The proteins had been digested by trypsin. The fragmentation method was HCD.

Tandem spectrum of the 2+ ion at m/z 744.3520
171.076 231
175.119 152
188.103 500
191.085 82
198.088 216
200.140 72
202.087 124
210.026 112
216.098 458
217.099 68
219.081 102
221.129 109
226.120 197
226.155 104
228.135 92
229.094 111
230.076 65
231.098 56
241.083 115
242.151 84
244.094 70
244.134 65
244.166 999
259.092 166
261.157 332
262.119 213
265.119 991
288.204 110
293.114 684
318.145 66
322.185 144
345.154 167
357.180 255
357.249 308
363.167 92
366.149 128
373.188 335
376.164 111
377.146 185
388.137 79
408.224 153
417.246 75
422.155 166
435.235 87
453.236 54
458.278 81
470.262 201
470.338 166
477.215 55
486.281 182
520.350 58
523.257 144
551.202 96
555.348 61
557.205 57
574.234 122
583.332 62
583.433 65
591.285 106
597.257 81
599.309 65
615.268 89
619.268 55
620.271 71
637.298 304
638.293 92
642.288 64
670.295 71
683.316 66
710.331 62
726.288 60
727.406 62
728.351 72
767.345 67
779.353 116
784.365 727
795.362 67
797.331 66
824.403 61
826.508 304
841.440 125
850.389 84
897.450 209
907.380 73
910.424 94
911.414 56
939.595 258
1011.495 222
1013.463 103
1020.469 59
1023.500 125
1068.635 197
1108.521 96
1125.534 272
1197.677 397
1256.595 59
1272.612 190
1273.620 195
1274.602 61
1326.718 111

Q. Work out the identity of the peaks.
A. 188.103: a2, 198.088: b2-H2O, 216.098: b2, 261.157: y2, 345.154: b3-H2O, 363.167: b3, 376.164: FNN internal, 377.146: FND internal, 408.224: y3, 477.215: b4, 523.257: y4, 574.234: b5-NH3, 620.271: y5-NH3, 637.298: y5, 767.345: y6-NH3, 784.365: y6, 897.450: y7, 1011.495: y8, 1108.521: y9-NH3, 1125.534: y9, 1272.612: y10, 1273.620: y10 isotope

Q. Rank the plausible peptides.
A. NTFNNIFNDFNK (0.99)

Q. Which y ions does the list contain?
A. y2, y3, y4, y5, y6, y7, y8, y9 and y10.

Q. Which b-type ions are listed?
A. b2, b3 and b4.

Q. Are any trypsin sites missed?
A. Missed sites: 0.

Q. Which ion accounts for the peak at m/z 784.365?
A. For m/z 784.365, the assignment is y6: the last 6 residues (FNDFNK), charge 1+.